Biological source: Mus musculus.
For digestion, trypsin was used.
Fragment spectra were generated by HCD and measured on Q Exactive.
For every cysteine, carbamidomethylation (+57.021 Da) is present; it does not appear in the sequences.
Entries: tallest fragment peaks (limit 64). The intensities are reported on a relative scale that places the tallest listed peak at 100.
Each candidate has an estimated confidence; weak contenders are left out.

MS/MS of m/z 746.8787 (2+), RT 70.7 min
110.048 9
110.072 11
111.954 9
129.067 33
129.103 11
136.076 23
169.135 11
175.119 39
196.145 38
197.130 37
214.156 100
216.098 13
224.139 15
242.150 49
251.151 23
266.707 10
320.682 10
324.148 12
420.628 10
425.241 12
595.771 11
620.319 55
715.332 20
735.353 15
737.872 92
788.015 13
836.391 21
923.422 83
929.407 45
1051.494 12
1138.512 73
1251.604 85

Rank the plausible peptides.
1. QILSQSTDSLNMR | 99%

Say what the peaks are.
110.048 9 ?
110.072 11 ?
111.954 9 ?
129.067 33 ?
129.103 11 ?
136.076 23 ?
169.135 11 ?
175.119 39 y_1
196.145 38 ?
197.130 37 ?
214.156 100 a_2
216.098 13 internal-SQ
224.139 15 b_2-H2O
242.150 49 b_2
251.151 23 ?
266.707 10 ?
320.682 10 ?
324.148 12 ?
420.628 10 ?
425.241 12 b_4-NH3
595.771 11 ?
620.319 55 y_5
715.332 20 ?
735.353 15 y_6
737.872 92 parent-H2O^2+
788.015 13 ?
836.391 21 y_7
923.422 83 y_8
929.407 45 ?
1051.494 12 y_9
1138.512 73 y_10
1251.604 85 y_11